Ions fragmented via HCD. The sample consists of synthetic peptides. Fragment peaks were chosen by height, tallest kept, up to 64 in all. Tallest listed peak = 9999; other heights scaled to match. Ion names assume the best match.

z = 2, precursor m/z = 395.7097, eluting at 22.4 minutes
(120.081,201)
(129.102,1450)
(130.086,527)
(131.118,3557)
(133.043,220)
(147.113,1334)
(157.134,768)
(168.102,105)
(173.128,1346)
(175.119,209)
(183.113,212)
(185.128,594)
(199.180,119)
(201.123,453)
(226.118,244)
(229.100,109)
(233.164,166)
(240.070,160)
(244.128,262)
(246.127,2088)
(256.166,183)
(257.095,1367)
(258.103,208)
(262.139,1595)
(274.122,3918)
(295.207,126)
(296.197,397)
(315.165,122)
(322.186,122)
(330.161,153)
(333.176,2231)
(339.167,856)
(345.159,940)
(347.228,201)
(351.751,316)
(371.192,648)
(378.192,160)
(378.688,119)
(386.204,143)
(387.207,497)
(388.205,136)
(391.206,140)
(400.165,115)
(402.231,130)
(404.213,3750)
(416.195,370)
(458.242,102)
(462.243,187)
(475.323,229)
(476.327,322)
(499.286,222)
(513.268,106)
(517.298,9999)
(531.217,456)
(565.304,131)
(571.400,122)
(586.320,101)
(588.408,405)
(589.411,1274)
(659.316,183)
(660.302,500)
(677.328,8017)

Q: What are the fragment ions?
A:
y1: 147.113
y2: 262.139
y3: 333.176
y4: 404.213
y5: 517.298
y6: 677.328
y6^2: 339.167
b2: 274.122
b3: 387.207
b4: 458.242
y1-H2O: 129.102
y1-NH3: 130.086
y2-H2O: 244.128
y3-H2O: 315.165
y4-H2O: 386.204
y5-H2O: 499.286
y6-H2O: 659.316
y6-NH3: 660.302
y6-H2O^2: 330.161
a2: 246.127
int LA-CO: 157.134
int LA: 185.128
int LAA: 256.166
int C(cam)LA: 345.159
int LAAD: 371.192
int C(cam)LAA: 416.195
Imm-C(cam): 133.043

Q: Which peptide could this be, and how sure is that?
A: LC(cam)LAADK
Conf.: very strong, 99%

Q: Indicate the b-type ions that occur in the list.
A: b2, b3 and b4.

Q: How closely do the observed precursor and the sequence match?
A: The calculated m/z comes out at 395.7100, for an error of -0.8 ppm.

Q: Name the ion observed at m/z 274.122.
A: m/z 274.122: b2, the first 2 residues (LC), charge 1+.